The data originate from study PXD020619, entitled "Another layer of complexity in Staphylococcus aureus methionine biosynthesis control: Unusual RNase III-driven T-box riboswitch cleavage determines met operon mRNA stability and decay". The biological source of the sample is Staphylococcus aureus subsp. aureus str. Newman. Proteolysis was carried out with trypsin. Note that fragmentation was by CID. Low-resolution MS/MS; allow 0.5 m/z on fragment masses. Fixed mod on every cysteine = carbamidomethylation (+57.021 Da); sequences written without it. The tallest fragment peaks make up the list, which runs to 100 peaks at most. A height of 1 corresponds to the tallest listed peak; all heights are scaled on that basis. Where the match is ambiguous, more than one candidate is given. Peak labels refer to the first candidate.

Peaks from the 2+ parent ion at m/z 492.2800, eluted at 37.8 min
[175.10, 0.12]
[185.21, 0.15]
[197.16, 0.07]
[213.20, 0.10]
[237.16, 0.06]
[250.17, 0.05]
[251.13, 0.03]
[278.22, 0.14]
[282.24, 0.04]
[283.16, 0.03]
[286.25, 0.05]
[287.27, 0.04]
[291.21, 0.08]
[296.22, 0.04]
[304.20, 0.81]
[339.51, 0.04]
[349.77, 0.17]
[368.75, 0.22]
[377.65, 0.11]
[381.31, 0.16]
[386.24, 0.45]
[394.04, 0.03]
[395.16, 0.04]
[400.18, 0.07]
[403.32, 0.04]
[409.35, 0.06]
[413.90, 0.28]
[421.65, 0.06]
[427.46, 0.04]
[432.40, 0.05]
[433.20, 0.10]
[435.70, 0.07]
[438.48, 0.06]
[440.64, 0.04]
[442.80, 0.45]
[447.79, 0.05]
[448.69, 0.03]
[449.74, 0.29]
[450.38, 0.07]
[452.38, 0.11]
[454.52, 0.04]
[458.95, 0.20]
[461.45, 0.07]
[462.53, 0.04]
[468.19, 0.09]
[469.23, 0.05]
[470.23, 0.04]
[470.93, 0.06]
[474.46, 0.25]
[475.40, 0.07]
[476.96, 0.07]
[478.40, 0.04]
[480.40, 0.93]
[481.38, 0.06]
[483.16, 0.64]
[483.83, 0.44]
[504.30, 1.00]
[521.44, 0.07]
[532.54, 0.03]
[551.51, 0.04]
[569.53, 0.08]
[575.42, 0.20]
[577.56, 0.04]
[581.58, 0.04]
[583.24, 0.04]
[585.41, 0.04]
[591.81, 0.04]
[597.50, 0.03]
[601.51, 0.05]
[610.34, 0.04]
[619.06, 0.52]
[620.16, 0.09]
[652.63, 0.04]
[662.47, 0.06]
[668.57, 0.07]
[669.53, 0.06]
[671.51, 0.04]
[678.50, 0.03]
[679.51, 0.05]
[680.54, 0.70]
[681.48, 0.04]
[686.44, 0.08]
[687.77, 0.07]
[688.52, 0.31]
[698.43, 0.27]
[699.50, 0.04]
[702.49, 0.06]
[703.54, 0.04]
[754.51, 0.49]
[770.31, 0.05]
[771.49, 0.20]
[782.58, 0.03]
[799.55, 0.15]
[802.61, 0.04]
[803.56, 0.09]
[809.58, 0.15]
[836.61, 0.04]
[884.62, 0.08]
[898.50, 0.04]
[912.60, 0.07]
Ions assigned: {"y1": 185.21, "y3": 480.40, "y4^2+": 291.21, "y5": 680.54, "y7": 884.62, "y7^2+": 442.80, "b3": 304.20, "b4": 403.32, "b5": 504.30, "b7": 799.55, "y2-H2O": 296.22, "y5-H2O": 662.47, "b3-H2O": 286.25, "b7-NH3": 782.58, "a7": 771.49, "precursor-H2O^2+": 483.16, "y3 isotope": 481.38, "y5 isotope": 681.48}
Possible sequences:
  VFGVTR[Label:13C(6)15N(4)]ER[Label:13C(6)15N(4)]: 0.90
Calculated mass: 982.5463 Da; Matched intensity: 40%; Backbone bonds with an ion: 5 of 7; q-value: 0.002; Protein: RNA polymerase sigma factor SigA (sigA, P0A0I8); Position in protein: 335-342; Organism: Staphylococcus aureus; Order not fixed by the main ion series: F2-G3, R6-E7